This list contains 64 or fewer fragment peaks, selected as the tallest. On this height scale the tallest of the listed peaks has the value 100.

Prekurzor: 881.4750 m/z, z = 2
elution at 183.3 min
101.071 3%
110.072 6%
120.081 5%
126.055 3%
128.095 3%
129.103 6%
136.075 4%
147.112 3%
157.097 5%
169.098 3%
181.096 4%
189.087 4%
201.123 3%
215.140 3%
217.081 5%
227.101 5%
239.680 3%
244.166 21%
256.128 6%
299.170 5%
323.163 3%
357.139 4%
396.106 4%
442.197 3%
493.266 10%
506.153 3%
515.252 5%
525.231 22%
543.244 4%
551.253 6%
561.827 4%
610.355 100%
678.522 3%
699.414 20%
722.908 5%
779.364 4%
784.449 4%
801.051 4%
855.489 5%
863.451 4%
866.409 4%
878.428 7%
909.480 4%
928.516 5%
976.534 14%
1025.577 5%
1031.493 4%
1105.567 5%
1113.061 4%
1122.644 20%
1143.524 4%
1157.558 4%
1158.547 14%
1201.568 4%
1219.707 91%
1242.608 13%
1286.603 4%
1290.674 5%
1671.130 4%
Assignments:
ion	m/z
immonium Q	101.071
y1-H2O	129.103
y1	147.112
internal-PA	169.098
a2	189.087
b2	217.081
y2	244.166
internal-TGP	256.128
internal-IQG	299.170
b4-H2O	357.139
b6-H2O	525.231
b6	543.244
y11++	561.827
y12++	610.355
y15++	722.908
y7	784.449
y8	855.489
y11	1122.644
y12	1219.707
Sequence: SETGPAPPGLAIQGELPK, probability 90%
Modifications: none | Molecular formula: C78H128N20O26 | Calculated monoisotopic mass: 1760.9309 Da | Share of listed intensity explained: 59% | Measured neutral mass: 1760.935 Da

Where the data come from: Sample organism: Homo sapiens. Recorded for this sample: fraction: 04. The digesting enzyme was trypsin. The method of fragmentation was HCD.